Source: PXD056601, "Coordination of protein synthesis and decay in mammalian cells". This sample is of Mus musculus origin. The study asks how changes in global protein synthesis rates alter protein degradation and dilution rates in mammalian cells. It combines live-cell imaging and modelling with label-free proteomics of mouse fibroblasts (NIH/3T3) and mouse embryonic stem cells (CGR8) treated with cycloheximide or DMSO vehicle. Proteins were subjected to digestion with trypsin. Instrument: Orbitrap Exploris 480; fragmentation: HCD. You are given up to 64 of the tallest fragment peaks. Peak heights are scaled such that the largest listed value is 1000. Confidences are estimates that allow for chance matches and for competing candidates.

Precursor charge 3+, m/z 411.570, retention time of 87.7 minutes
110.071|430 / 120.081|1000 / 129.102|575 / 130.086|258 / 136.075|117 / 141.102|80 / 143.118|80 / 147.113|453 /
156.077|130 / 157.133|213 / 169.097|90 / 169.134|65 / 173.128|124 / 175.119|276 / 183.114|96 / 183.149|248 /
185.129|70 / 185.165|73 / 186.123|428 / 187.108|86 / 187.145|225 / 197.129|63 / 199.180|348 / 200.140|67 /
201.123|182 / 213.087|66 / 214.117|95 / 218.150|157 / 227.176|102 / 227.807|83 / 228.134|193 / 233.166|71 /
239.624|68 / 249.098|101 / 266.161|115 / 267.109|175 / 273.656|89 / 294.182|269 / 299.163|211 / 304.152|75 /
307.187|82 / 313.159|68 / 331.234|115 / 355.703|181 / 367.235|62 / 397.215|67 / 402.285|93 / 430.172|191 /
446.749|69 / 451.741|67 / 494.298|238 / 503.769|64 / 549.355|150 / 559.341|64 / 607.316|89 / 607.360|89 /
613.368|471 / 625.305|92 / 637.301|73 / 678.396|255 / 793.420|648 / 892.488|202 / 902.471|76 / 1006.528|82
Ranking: {"ILNVDEFVKR": "99%"}
Modified residues: none; Monoisotopic mass: 1231.6925 Da; Bonds covered: 7 of 9; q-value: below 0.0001; Measured neutral mass: 1231.688 Da
Identified fragments: 120.081 -> immonium F; 175.119 -> y(1)+; 199.180 -> a(2)+; 227.176 -> b(2)+; 397.215 -> y(6)++; 402.285 -> y(3)+; 446.749 -> y(7)++; 503.769 -> y(8)++; 549.355 -> y(4)+; 678.396 -> y(5)+; 793.420 -> y(6)+; 892.488 -> y(7)+; 1006.528 -> y(8)+